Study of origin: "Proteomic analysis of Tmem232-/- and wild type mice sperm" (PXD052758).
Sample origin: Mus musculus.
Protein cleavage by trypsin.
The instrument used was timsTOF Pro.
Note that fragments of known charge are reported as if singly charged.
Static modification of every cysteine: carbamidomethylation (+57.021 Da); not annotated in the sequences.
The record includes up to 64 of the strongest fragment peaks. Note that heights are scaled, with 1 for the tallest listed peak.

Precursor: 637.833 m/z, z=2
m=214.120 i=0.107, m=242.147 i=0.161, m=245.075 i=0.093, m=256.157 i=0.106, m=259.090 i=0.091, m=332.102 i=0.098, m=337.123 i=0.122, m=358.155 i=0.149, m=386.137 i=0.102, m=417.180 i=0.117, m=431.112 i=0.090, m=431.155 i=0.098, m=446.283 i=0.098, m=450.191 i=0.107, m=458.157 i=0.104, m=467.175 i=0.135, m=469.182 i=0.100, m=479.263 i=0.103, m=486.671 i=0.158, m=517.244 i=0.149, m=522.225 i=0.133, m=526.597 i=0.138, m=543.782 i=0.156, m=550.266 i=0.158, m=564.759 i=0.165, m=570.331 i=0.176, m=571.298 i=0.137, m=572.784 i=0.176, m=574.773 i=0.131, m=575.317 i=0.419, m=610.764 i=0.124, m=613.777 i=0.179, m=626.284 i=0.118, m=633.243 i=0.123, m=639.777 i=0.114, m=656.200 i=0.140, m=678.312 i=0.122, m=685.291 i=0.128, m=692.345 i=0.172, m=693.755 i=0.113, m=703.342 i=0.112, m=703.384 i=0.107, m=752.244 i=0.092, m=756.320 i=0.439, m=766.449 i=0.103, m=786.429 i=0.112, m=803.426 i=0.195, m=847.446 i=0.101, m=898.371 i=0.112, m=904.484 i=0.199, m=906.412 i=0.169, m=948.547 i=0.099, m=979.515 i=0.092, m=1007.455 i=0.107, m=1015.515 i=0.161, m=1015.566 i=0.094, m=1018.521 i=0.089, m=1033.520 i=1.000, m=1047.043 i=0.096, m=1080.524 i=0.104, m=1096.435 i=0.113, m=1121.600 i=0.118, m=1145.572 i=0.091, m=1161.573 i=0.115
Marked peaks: 1033.52 = y8; 575.32 = y4; 904.48 = y7; 803.43 = y6; 572.78 = y9-NH3²⁺; 242.15 = b2; 1015.52 = y8-H2O; 1161.57 = y9; 431.16 = internal-DEW; 446.28 = y3
Potential peptides:
- IQETIDEWLK - 99%
Modifications: none
Intensity explained: 28%
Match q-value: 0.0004
Protein match: Dynein axonemal heavy chain 12 (Dnah12, Q3V0Q1)
Species: Mus musculus